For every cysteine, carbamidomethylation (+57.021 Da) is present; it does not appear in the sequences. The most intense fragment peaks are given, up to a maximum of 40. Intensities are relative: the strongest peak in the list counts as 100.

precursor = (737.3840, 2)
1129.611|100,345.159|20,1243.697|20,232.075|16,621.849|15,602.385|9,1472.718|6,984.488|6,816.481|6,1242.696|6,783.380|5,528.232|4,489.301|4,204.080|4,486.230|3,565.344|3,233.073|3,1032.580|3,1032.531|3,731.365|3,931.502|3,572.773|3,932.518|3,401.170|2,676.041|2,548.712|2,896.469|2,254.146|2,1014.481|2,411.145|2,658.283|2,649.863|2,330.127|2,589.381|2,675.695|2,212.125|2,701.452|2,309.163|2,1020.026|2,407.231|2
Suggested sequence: ACLPTDDVLAAISK - 0.99
Molecular formula: C63H108N16O22S; Monoisotopic mass: 1472.7545 Da; Cleavages seen: 7 of 13; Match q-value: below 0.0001; From protein: 3-hydroxyisobutyrate dehydrogenase (CCNA_01645, A0A0H3C9X7); Protein positions: 192-205; Precursor neutral mass: 1472.753 Da; Order not fixed by the main ion series: A1-C2, P4-T5, A10-K14
Marked peaks: 204.080 -> a2; 232.075 -> b2; 330.127 -> int DDV; 345.159 -> b3; 489.301 -> y5; 528.232 -> int PTDDV; 602.385 -> y6; 621.849 -> y12++; 658.283 -> b6; 701.452 -> y7; 816.481 -> y8; 931.502 -> y9; 1129.611 -> y11; 1242.696 -> y12

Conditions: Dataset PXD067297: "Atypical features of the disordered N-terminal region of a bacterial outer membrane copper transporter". Sample: Caulobacter vibrioides NA1000. Experimental condition: strain: NA1000; medium: PYE. The peptides come from proteins digested with trypsin. Measurements were performed with timsTOF Pro as the instrument.